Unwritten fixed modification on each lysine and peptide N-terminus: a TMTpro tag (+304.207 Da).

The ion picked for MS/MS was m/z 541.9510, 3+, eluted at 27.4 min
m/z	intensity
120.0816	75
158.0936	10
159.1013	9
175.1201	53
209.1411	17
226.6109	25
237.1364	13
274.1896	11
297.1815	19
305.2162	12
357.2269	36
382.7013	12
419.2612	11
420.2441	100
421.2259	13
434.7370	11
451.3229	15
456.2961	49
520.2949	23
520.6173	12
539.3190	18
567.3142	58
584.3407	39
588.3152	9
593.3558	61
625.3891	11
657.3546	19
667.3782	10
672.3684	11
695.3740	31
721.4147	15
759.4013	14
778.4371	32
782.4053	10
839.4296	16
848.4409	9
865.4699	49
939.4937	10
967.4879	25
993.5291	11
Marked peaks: 175.1201 [y1], 274.1896 [y2], 421.2259 [y3], 520.2949 [y4], 657.3546 [y5], 420.2441 [b1], 567.3142 [b2], 695.3740 [b3], 782.4053 [b4], 839.4296 [b5], 967.4879 [b6], 158.0936 [y1-17], 357.2269 [y3-64], 456.2961 [y4-64], 593.3558 [y5-64], 721.4147 [y6-64], 778.4371 [y7-64], 865.4699 [y8-64], 993.5291 [y9-64], 539.3190 [a2], 667.3782 [a3], 939.4937 [a6], 520.6173 [precursor-64(3+)], 209.1411 [internal-HV-28], 237.1364 [internal-HV], 120.0816 [Imm-F], 305.2162 [intact tag]
Peptide: DFQSGQHVM[Oxidation]VR
Confidence in the match: confident
Protein's organism: Mus musculus
Residues whose order the peaks leave open: none

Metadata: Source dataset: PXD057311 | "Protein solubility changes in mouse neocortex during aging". The material is from Mus musculus. Conditions of this sample: run type: fraction series; material: neocortex; fraction: basic pH fraction 54. Digested with trypsin. Tandem mass spectra were obtained on Orbitrap Exploris 480 by means of HCD fragmentation.